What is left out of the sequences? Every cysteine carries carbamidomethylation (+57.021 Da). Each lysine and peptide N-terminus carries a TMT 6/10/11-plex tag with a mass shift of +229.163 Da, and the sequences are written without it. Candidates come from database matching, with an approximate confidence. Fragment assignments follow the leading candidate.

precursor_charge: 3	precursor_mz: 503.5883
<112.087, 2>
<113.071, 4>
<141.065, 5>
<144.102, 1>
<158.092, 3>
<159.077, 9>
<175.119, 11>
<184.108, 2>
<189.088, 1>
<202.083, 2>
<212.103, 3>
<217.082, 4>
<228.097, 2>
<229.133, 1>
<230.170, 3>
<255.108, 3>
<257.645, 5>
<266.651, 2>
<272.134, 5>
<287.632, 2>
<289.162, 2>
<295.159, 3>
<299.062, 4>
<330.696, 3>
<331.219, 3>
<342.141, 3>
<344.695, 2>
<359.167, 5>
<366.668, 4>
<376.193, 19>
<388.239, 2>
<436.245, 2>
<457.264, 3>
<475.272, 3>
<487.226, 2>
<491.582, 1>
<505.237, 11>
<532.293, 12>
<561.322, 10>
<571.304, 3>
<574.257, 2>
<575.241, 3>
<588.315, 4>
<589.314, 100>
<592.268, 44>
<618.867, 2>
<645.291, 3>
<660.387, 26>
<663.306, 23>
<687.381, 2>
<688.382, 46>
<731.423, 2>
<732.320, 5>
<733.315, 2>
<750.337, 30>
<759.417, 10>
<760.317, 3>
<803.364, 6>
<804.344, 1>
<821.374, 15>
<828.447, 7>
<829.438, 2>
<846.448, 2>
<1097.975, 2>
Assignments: 112.09 imm. R-NH3, 141.07 internal-AS-H2O, 158.09 y1-NH3, 159.08 internal-AS, 175.12 y1, 189.09 internal-SE-CO, 202.08 internal-SN, 217.08 internal-SE, 230.17 tag ion, 272.13 y2-NH3, 287.63 y5-H2O 2+, 289.16 y2, 331.22 b1, 359.17 y3-NH3, 366.67 y7-H2O 2+, 376.19 y3, 388.24 b2, 457.26 b3-H2O, 475.27 b3, 487.23 y4-H2O, 505.24 y4, 532.29 b4, 561.32 a5, 571.30 b5-H2O, 574.26 y5-H2O, 575.24 y5-NH3, 589.31 b5, 592.27 y5, 645.29 y6-H2O, 660.39 a6, 663.31 y6, 688.38 b6, 731.42 a7, 732.32 y7-H2O, 733.32 y7-NH3, 750.34 y7, 759.42 b7, 803.36 y8-H2O, 804.34 y8-NH3, 821.37 y8, 828.45 b8-H2O, 846.45 b8
Assignment: TGSGGVASASESNR
Confidence in the match: 99%
Mods: only the fixed ones; Monoisotopic mass: 1507.7430 Da; Share of listed intensity explained: 89%; Precursor neutral mass: 1507.743 Da; Residues whose order the peaks leave open: none

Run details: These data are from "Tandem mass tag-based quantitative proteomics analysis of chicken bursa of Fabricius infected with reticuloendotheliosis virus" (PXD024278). Origin (species): Gallus gallus. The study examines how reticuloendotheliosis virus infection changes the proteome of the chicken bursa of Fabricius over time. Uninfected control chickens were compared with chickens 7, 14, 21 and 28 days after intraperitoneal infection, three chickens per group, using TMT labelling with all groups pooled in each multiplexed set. Conditions of this sample: strain: specific-pathogen-free chicken; material: bursa of Fabricius; fraction: 5. Proteins were proteolysed with trypsin. Instrument: Q Exactive Plus, HCD.